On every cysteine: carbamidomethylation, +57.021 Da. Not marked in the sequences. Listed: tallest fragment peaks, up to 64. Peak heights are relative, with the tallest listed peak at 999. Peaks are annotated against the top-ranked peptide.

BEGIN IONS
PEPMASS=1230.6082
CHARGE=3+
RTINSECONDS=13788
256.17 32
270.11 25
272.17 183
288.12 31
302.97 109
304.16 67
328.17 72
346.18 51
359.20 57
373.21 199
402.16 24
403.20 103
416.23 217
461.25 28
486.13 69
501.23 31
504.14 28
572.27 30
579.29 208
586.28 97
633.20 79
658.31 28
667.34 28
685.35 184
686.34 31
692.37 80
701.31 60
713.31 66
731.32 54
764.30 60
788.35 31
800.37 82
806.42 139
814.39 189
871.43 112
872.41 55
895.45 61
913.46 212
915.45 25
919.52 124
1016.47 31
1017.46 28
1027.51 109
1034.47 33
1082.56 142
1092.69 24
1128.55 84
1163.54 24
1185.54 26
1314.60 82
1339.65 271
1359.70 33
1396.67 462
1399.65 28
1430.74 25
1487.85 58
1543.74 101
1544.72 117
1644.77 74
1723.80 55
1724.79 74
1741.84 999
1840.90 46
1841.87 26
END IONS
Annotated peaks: 272.17 is y2, 359.20 is y3, 416.23 is y4, 579.29 is y5, 692.37 is y6, 806.42 is y7, 1082.56 is y9, 1339.65 is y11, 1396.67 is y12, 1543.74 is y13, 1644.77 is y14, 1741.84 is y15, 871.43 is y15²⁺, 814.39 is y14-NH3²⁺, 328.17 is int(PTF-H2O), 346.18 is int(PTF), 403.20 is int(PTFG), 586.28 is int(PSKASD)
Assignment: AGAVKPSKASDLDDYLGFLPTFGPCYINLYGSPR
Assignment confidence: 0.90
Other contenders: none found
Formula: C169H253N41O50S; Share of listed intensity explained: 56%; From protein: Dysferlin (DYSF, O75923); Species: Homo sapiens; Measured neutral mass: 3688.803 Da; Order not shown by the fragments: A1-L19, P24-C25, Y26-I27, P33-R34

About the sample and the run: The sample material stems from Homo sapiens. Conditions of this sample: material: cell line; strain: CAOV3. The spectra were recorded with HCD fragmentation.